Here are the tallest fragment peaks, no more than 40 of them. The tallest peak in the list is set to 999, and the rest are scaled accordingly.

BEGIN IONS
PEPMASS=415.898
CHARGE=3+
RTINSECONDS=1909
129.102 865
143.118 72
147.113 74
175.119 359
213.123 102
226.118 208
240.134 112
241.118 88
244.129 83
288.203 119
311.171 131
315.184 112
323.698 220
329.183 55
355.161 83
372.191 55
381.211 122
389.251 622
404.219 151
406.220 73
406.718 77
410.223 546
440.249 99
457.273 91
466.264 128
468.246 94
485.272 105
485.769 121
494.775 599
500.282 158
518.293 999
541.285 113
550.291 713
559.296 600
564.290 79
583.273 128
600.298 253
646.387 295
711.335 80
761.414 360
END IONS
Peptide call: KEGGIDKETLR - 0.99
Elemental formula: C52H92N16O19
Bond coverage: 10 of 10
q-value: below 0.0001
Residues whose order the peaks leave open: none
Matched peaks: 175.119 (y1 +R), 288.203 (y2 +L), 389.251 (y3 +T), 518.293 (y4 +E), 646.387 (y5 +K), 323.698 (y5++), 761.414 (y6 +D), 381.211 (y6++), 466.264 (y8++ +GI), 494.775 (y9++ +G), 559.296 (y10++ +E), 372.191 (b4), 485.272 (b5 +I), 600.298 (b6 +D), 500.282 (y4-H2O), 315.184 (y5-NH3++), 485.769 (y9-H2O++), 550.291 (y10-H2O++), 240.134 (b2-H2O), 241.118 (b2-NH3), 355.161 (b4-NH3), 468.246 (b5-NH3), 583.273 (b6-NH3), 457.273 (a5), 410.223 (p-NH3+++), 244.129 (internal DK)

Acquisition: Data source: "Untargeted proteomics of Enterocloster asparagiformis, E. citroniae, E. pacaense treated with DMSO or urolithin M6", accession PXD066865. Conditions of this sample: material: cell lysate; treatment: vehicle (DMSO); time: 4 h. The sample was digested using trypsin. Tandem mass spectra were obtained on Orbitrap Fusion.